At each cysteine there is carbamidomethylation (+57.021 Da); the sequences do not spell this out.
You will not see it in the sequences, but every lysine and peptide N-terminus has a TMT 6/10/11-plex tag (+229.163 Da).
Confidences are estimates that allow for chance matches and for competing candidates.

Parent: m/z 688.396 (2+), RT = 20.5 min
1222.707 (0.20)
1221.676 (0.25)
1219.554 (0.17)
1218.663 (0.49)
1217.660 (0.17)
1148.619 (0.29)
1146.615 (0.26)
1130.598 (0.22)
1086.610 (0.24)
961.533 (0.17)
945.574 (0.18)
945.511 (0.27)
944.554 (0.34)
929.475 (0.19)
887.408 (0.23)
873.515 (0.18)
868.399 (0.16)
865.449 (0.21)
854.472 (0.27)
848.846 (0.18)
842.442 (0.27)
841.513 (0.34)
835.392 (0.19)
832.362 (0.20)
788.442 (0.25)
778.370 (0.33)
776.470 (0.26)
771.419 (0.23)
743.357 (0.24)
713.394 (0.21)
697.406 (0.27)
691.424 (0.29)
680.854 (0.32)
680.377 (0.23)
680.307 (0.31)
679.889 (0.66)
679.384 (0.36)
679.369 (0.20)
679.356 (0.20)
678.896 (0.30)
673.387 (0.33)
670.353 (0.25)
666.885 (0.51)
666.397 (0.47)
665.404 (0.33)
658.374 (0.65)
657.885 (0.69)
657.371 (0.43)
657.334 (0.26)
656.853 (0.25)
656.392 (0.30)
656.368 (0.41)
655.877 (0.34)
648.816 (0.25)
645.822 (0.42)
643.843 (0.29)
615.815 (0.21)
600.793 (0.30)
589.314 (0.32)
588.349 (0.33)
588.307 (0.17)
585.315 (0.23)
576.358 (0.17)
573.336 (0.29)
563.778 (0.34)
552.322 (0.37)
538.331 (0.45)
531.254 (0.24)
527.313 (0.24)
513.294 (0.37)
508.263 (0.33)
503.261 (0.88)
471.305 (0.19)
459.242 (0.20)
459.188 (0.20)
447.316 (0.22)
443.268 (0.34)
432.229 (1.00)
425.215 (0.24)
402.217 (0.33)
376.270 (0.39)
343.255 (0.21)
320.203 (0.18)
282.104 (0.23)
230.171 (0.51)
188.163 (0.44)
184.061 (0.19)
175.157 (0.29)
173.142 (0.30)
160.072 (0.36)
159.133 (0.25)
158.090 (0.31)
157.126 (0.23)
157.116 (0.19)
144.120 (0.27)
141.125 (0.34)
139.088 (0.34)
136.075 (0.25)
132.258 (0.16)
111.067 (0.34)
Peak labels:
376.270,y1
447.316,y2
576.358,y3
776.470,y5
873.515,y6
944.554,y7
432.229,b2
503.261,b3
713.394,b5
929.475,b7
679.384,parent-H2O(2+)
679.889,parent-NH3(2+)
230.171,tag ion
Candidate: SDAPISEAK
Probability correct: 99%
PTMs: only the fixed ones; Molecular formula: C54[13C]8H104N12[15N]2O20; Calculated mass: 1374.7760 Da; Specificity: one end was not made by the enzyme; Order not shown by the fragments: S1-D2

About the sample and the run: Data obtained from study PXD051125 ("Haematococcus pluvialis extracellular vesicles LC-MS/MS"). The study profiles the proteins of extracellular vesicles isolated from the culture medium of the microalga Haematococcus pluvialis at three growth stages (green vegetative motile, green nonmotile, red nonmotile cyst), grown under high light and sodium acetate stress. Two biological replicates per stage were TMT-labelled, pooled, and fractionated by HPLC before LC-MS/MS. Experimental condition: organism: Haematococcus pluvialis; material: extracellular vesicles from culture medium; treatment: high light (350 µmol/m2/s) and sodium acetate (45 mM) stress; extract: exosome protein extraction kit, tryptic peptides; method: TMT labelling, HPLC fractionation, LC-MS/MS. Peptides were generated by digestion with trypsin.